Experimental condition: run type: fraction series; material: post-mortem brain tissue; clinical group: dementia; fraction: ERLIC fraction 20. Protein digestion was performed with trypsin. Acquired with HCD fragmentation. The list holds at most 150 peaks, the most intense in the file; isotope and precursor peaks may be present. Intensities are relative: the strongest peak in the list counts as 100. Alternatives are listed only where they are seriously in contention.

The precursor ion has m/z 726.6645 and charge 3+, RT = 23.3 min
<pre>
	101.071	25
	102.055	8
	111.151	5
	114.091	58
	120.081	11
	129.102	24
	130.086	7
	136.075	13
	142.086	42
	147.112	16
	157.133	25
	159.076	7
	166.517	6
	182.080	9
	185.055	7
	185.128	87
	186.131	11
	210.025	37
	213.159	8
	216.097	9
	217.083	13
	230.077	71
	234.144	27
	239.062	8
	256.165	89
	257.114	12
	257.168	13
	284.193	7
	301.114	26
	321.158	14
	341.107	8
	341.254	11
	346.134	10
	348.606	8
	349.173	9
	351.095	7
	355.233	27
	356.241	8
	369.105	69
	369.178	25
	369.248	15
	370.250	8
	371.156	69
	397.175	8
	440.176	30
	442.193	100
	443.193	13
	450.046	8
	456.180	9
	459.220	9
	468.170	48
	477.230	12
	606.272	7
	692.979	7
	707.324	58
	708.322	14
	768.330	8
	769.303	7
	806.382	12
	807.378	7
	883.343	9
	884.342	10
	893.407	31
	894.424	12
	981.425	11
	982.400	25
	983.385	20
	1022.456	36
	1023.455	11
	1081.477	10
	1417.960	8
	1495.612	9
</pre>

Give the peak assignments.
[(101.071, "Imm-Q"), (102.055, "Imm-E"), (114.091, "a1"), (129.102, "y1-18"), (130.086, "y1-17"), (142.086, "b1"), (147.112, "y1"), (234.144, "y2"), (257.114, "b2"), (301.114, "internal DNA"), (346.134, "internal SGNS"), (349.173, "y3"), (371.156, "b3"), (442.193, "b4"), (443.193, "b4+i"), (459.220, "y4-18"), (477.230, "y4"), (606.272, "y5"), (707.324, "y6"), (708.322, "y6+i"), (806.382, "y7"), (807.378, "y7+i"), (893.407, "y8"), (1022.456, "y9"), (1023.455, "y9+i")]

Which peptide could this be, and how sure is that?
{"(ac)-VDNALQSGNSQESVTEQDSK": 0.99}

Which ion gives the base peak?
The peak at m/z 442.193 is the ion b4, which here means the first 4 residues (VDNA), charge 1+.

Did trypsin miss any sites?
Missed sites: 0.

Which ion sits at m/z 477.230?
The annotation at m/z 477.230 is y4, which stands for the last 4 residues (QDSK), charge 1+.